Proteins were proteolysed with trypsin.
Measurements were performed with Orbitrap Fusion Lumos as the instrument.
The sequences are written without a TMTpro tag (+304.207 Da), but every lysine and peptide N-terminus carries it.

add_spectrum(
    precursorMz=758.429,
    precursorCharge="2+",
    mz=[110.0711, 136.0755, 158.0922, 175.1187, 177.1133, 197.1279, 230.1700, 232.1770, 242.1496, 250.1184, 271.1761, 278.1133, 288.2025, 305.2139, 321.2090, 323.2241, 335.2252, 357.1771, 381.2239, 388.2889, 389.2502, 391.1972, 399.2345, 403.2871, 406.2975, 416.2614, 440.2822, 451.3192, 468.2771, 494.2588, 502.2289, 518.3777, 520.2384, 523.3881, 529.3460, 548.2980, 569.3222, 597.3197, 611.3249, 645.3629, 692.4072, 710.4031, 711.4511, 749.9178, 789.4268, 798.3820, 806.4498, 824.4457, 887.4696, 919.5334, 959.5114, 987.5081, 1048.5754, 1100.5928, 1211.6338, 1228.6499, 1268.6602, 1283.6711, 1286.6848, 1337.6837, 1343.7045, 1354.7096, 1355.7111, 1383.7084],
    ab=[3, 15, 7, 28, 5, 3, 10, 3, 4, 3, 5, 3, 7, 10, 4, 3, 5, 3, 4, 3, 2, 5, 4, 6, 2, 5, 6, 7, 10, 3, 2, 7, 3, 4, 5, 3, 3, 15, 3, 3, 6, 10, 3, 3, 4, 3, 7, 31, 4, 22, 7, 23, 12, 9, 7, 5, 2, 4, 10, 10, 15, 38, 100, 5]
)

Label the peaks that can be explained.
* 136.08 = imm. Y
* 158.09 = y1-NH3
* 175.12 = y1
* 242.15 = internal IQ
* 250.12 = internal NY-CO
* 271.18 = y2-NH3
* 278.11 = internal NY
* 288.20 = y2
* 305.21 = cleaved tag
* 357.18 = internal ELN
* 391.20 = internal LNY
* 399.23 = y3-NH3
* 416.26 = y3
* 440.28 = a1
* 468.28 = b1
* 520.24 = internal ELNY
* 529.35 = y4
* 569.32 = a2
* 597.32 = b2
* 692.41 = y5
* 710.40 = b3
* 749.92 = p-NH3++
* 789.43 = y6-NH3
* 806.45 = y6
* 824.45 = b4
* 919.53 = y7
* 959.51 = a5
* 987.51 = b5
* 1048.58 = y8
* 1100.59 = b6
* 1211.63 = b7-NH3
* 1228.65 = b7

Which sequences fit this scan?
YELNYIQLR
Estimated confidence: 0.99

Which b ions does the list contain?
b1, b2, b3, b4, b5, b6 and b7.

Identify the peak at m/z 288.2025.
It is y2 at m/z 288.2025: the last 2 residues (LR), charge 1+.

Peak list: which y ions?
y1, y2, y3, y4, y5, y6, y7 and y8.

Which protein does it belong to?
Filaggrin-2 (Flg2, Q2VIS4), residues 245 to 253.